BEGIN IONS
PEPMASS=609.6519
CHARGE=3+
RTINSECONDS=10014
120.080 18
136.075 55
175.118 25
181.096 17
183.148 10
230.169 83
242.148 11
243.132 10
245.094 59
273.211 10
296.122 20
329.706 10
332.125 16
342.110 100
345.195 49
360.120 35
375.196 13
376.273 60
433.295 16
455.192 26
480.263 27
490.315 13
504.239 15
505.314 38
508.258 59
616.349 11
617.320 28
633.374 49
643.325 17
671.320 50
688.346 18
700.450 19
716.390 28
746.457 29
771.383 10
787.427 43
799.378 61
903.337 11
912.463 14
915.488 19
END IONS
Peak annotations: 230.17 -> cleaved tag; 799.38 -> b4; 508.26 -> b2; 136.08 -> Y immonium; 671.32 -> b3; 345.20 -> b1; 787.43 -> y7; 617.32 -> y5; 716.39 -> y6; 480.26 -> a2; 455.19 -> internal YYQ; 175.12 -> y1; 915.49 -> y8; 643.33 -> a3; 504.24 -> y4; 912.46 -> b5; 375.20 -> y3; 242.15 -> internal QL; 771.38 -> a4; 243.13 -> internal LE
Proposed peptide: (tmt)-DYYQLQAVLEAER, probability 99%
Modifications: a TMT 6/10/11-plex tag on the N-terminus
Monoisotopic mass: 1825.9413 Da
Precursor error: -4.1 ppm
Observed mass: 1825.934 Da
Order not fixed by the main ion series: A11-E12

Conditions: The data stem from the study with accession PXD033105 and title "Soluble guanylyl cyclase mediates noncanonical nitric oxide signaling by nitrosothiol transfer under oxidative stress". The study covers Mus musculus and Rattus norvegicus. The sample was digested using trypsin. The peptides were measured on Q Exactive HF.